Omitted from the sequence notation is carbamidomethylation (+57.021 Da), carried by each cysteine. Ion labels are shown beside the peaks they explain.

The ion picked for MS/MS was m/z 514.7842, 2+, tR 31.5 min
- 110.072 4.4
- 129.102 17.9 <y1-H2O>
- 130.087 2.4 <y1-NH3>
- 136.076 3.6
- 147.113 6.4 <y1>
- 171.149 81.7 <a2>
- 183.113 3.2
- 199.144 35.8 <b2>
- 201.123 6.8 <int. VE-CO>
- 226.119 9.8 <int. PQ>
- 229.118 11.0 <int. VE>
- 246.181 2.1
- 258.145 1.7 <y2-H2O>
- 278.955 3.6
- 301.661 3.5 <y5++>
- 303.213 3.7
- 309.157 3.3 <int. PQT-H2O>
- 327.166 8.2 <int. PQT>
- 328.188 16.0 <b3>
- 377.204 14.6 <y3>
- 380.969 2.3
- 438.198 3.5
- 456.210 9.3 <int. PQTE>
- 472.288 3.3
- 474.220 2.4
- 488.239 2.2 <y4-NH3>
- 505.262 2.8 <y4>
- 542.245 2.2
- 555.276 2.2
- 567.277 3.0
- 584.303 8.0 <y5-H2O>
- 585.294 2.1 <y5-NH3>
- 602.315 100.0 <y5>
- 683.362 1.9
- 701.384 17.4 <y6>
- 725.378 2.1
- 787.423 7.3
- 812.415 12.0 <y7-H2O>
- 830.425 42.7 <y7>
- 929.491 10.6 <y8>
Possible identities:
* VVEVPQTEK	99%
Mods: none
Chemical formula: C45H77N11O16
Monoisotopic mass: 1027.5550 Da
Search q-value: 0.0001
Observed mass: 1027.554 Da
Order taken from the database: T7-E8

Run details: Protein digestion was performed with trypsin. Fragmentation was carried out by HCD, with Q Exactive as the instrument.